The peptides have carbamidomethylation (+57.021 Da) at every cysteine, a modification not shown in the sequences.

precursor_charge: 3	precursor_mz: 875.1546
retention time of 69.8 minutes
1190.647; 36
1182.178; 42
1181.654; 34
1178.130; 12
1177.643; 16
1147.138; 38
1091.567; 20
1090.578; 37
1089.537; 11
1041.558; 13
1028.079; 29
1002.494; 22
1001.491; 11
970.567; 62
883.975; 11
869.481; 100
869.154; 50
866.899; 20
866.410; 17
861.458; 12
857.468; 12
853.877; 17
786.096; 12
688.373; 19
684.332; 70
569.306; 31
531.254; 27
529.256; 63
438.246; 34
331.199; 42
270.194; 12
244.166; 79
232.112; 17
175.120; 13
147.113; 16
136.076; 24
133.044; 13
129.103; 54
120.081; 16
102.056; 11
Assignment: LRSPDDERKQIVTVEGGLSVISPK
Estimated confidence: very likely
Chemical formula: C113H195N33O38
Theoretical neutral mass: 2622.4341 Da
Bonds covered: 7 of 23
Observed mass: 2622.442 Da
Order taken from the database: L1-R2, S3-D5, E7-E15, G16-I21
Peaks accounted for:
y1	147.113
y2	244.166
y3	331.199
y18^2	970.567
y19^2	1028.079
y22^2	1177.643
b2	270.194
b5	569.306
b6	684.332
b15^2	883.975
b21^2	1147.138
b22^2	1190.647
y1-18	129.103
b22-18^2	1181.654
p-18^3	869.154
p-17^3	869.481
immonium E	102.056

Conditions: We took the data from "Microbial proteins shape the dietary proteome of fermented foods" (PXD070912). Sample details: material: tempeh; extract: SDS lysate, S-Trap tryptic peptides. The protein sample was treated with trypsin for digestion. Instrument = Orbitrap Exploris 480; fragmentation = HCD.